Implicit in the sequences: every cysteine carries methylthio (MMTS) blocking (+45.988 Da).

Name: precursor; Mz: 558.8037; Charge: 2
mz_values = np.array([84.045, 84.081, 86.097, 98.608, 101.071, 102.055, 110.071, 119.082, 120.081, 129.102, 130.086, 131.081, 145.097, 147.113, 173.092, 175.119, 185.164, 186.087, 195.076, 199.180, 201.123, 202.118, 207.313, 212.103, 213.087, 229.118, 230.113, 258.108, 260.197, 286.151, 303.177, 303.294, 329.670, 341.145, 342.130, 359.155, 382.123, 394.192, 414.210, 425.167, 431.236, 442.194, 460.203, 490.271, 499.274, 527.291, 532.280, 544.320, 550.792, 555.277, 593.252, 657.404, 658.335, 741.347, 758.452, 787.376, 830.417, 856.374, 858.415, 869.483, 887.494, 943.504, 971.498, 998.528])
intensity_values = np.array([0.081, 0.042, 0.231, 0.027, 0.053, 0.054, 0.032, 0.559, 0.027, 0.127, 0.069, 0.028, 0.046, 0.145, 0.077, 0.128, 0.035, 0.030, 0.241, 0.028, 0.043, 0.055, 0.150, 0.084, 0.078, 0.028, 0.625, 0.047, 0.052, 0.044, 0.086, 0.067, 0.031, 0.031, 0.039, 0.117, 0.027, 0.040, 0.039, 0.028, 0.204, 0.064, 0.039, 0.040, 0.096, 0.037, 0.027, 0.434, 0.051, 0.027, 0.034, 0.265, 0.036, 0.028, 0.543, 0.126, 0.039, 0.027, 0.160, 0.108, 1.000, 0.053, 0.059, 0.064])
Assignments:
mz,ion
175.119,y1 +R
303.177,y2 +Q
431.236,y3 +Q
544.320,y4 +L
657.404,y5 +I
758.452,y6 +T
887.494,y7 +E
230.113,b2 +TQ
359.155,b3 +E
460.203,b4 +T
286.151,y2-17
414.210,y3-17
527.291,y4-17
869.483,y7-18
998.528,y8-17
499.274,y8-18^2
212.103,b2-18
213.087,b2-17
341.145,b3-18
342.130,b3-17
442.194,b4-18
555.277,b5-18
202.118,a2
258.108,internal QE
84.045,E-18 immonium
86.097,L/I immonium
101.071,Q immonium
102.055,E immonium
Assignment: TQETILQQR 99%
Formula: C46H81N15O17 | Calculated mass: 1115.5935 Da | Bond coverage: 7 of 8 | Observed mass: 1115.593 Da | Stretches of unproven order: T1-Q2

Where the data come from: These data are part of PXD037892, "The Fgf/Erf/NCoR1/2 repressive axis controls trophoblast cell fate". This sample is of Mus musculus origin. Recorded for this sample: strain: TSGFP trophoblast stem cell line; material: trophoblast stem cells; genotype: Tbl1x-3xFlag overexpression; treatment: PD0325901; dose: 3 µM; extract: anti-FLAG co-immunoprecipitation of nuclear extract, on-bead digest; method: Q Exactive HF. Proteins were subjected to digestion with trypsin. The fragmentation method was HCD.